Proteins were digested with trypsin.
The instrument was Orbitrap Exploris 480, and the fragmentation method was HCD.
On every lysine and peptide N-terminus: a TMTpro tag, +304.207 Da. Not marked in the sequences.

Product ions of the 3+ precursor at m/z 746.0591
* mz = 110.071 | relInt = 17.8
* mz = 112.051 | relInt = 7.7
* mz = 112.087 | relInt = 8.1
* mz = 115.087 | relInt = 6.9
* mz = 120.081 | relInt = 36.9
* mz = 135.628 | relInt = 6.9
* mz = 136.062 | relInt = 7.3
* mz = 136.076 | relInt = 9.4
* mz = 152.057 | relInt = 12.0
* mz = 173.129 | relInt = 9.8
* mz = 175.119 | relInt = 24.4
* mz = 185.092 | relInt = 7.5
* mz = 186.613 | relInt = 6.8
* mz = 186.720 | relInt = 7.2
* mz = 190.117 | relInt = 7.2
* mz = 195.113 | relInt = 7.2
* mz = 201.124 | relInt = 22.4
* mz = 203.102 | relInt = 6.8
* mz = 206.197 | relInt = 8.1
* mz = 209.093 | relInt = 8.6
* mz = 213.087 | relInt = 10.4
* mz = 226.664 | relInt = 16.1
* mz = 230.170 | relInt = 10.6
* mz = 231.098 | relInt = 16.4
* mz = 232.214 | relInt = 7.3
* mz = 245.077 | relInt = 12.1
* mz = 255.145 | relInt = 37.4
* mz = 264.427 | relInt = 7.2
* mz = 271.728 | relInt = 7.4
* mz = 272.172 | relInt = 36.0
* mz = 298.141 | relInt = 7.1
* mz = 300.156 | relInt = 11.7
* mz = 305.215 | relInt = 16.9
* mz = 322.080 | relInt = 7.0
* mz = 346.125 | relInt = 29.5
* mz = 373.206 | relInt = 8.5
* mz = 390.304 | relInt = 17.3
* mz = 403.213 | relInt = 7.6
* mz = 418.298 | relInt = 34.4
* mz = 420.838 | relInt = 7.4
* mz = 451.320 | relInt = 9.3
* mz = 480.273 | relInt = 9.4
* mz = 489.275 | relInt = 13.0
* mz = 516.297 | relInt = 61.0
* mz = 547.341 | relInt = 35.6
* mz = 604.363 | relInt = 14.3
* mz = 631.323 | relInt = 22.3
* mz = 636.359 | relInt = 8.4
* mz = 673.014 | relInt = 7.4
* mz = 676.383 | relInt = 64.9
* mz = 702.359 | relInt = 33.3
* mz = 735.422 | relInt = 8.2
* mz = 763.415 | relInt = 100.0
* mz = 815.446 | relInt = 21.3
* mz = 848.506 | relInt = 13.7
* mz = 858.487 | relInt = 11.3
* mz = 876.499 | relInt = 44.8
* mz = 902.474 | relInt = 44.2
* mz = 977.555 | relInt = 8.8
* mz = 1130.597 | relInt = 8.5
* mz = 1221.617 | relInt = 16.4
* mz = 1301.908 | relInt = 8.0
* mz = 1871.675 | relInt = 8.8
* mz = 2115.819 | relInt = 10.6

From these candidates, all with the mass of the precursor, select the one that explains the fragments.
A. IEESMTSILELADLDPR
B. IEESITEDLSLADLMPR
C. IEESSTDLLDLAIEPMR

B fits best. Matched b and y ions: 6 for A, 16 for B and 6 for C.

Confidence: very strong, 99%
What each peak is:
m/z 112.087: imm(R-NH3)
m/z 173.129: internal SI-CO
m/z 175.119: y1
m/z 201.124: internal SI
m/z 203.102: internal TE-CO
m/z 213.087: internal TE-H2O
m/z 231.098: internal TE
m/z 245.077: internal ED
m/z 255.145: y2-NH3
m/z 272.172: y2
m/z 300.156: internal LAD
m/z 305.215: intact tag
m/z 346.125: internal EES
m/z 390.304: a1
m/z 403.213: y3
m/z 418.298: b1
m/z 516.297: y4
m/z 547.341: b2
m/z 631.323: y5
m/z 676.383: b3
m/z 702.359: y6
m/z 735.422: a4
m/z 763.415: b4
m/z 815.446: y7
m/z 848.506: a5
m/z 858.487: b5-H2O
m/z 876.499: b5
m/z 902.474: y8
m/z 977.555: b6
m/z 1130.597: y10
m/z 1221.617: b8